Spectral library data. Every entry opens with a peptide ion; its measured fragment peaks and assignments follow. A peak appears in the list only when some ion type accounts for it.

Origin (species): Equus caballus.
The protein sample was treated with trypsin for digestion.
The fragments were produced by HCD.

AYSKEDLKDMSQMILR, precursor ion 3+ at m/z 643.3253
- {158.092, 81} <y1-NH3>
- {175.119, 639} <y1>
- {207.113, 999} <a2>
- {216.134, 269} <internal SK>
- {235.107, 230} <b2>
- {288.203, 88} <y2>
- {401.286, 94} <y3>
- {460.204, 58} <internal SKED>
- {525.759, 62} <b9^2>
- {532.326, 358} <y4>
- {660.383, 234} <y5>
- {694.299, 61} <b6>
- {747.416, 632} <y6>
- {847.435, 114} <y14^2>
- {878.458, 489} <y7>
- {976.469, 78} <y8-NH3>
- {993.495, 732} <y8>
- {1121.576, 110} <y9>
Estimated confidence: high, 99%

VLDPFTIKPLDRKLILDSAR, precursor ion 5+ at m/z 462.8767
- {158.092, 64} <y1-NH3>
- {175.119, 235} <y1>
- {185.092, 162} <internal DP-CO>
- {185.165, 332} <a2>
- {201.123, 166} <internal LD-CO>
- {213.087, 103} <internal DP>
- {213.159, 80} <b2>
- {217.133, 327} <internal PF-CO>
- {229.117, 93} <internal LD>
- {245.128, 165} <internal PF>
- {249.123, 82} <internal FT>
- {328.162, 106} <internal PFT-H2O>
- {333.187, 574} <y3>
- {346.176, 151} <internal PFT>
- {448.213, 403} <y4>
- {466.280, 92} <y12^3>
- {508.977, 77} <y13^3>
- {536.334, 161} <y9^2>
- {561.298, 256} <y5>
- {580.357, 125} <y15^3>
- {629.379, 127} <y16^3>
- {650.393, 78} <y11^2>
- {661.729, 147} <y17^3>
- {689.910, 70} <y12-H2O^2>
- {690.411, 83} <y12-H2O^2+i>
- {698.916, 999} <y12^2>
- {762.963, 312} <y13^2>
- {819.505, 211} <y14^2>
- {870.030, 221} <y15^2>
- {943.564, 69} <y16^2>
- {944.070, 100} <y16^2+i>
Estimated confidence: high, 99%

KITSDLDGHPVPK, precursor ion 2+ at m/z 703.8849
- {147.113, 390} <y1>
- {224.175, 83} <b2-H2O>
- {226.155, 244} <y2-H2O>
- {244.165, 999} <y2>
- {440.289, 205} <y4>
- {967.485, 283} <b9>
- {1064.536, 133} <b10>
- {1135.610, 116} <a11>
- {1163.592, 248} <b11>
- {1165.587, 369} <y11>
- {1278.662, 84} <y12>
Estimated confidence: high, 99%